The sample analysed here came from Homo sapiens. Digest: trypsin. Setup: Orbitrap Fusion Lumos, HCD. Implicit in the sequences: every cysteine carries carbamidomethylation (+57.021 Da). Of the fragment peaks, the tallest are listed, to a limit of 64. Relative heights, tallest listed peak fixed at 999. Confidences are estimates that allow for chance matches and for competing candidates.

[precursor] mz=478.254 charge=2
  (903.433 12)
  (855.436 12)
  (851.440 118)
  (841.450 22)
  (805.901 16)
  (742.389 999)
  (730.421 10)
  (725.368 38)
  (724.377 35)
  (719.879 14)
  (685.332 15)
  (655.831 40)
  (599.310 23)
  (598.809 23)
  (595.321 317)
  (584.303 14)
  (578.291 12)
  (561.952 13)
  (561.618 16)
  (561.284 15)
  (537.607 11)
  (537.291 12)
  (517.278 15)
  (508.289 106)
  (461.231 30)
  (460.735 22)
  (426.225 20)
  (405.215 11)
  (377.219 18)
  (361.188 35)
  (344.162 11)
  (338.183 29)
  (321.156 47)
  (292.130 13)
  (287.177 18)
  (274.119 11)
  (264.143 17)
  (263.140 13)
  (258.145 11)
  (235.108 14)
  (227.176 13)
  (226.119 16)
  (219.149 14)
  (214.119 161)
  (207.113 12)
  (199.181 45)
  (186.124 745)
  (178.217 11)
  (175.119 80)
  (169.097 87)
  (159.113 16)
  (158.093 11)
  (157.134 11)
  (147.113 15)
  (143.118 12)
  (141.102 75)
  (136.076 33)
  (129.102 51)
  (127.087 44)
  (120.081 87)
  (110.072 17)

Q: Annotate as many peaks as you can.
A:
mz,ion
175.119,y1 +R
338.183,y2 +Y
508.289,y4 +GI
595.321,y5 +S
742.389,y6 +F
214.119,b2 +NV
361.188,b3 +F
158.093,y1-NH3
321.156,y2-NH3
578.291,y5-NH3
724.377,y6-H2O
725.368,y6-NH3
344.162,b3-NH3
186.124,a2
207.113,internal-FS-CO
235.108,internal-FS
258.145,internal-SGI
274.119,internal-FSG-H2O
292.130,internal-FSG
405.215,internal-FSGI
120.081,Imm-F
136.076,Imm-Y

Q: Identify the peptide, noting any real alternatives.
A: NVFSGIYR (0.99)

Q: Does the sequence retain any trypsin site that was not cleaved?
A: There are none.

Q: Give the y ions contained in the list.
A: y1, y2, y4, y5 and y6.